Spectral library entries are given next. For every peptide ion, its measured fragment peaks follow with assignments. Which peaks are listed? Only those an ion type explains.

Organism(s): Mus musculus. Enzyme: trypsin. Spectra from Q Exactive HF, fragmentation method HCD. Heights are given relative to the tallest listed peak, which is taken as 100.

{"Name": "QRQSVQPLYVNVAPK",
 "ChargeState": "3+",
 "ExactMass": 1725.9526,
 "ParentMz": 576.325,
 "mz_values": [101.071, 129.102, 130.086, 136.076, 147.113, 241.626, 244.165, 291.161, 297.191, 300.168, 315.203, 325.187, 355.189, 364.195, 374.205, 377.180, 412.722, 482.243, 483.233, 492.278, 500.257, 500.795, 528.315, 571.334, 587.319, 599.325, 627.385, 727.384, 790.444, 903.524, 937.517, 1000.582],
 "intensity_values": [58, 33, 17, 34, 40, 14, 55, 12, 20, 15, 14, 11, 19, 13, 16, 14, 14, 15, 15, 19, 45, 23, 24, 42, 13, 97, 32, 100, 73, 14, 11, 80],
 "assignment": ["a1", "y1-H2O", "y1-NH3", "immonium Y", "y1", "b4-H2O(2+)", "y2", "b5-H2O(2+)", "y3-H2O", "b5(2+)", "y3", "int VQP", "b6-H2O(2+)", "b6(2+)", "int PLY", "int YVN", "b7(2+)", "b4-H2O", "b4-NH3", "y9-NH3(2+)", "b4", "y9(2+)", "y5", "a5", "int PLYVN", "b5", "y6", "b6", "y7", "y8", "b8", "y9"]}
Probability correct: 0.99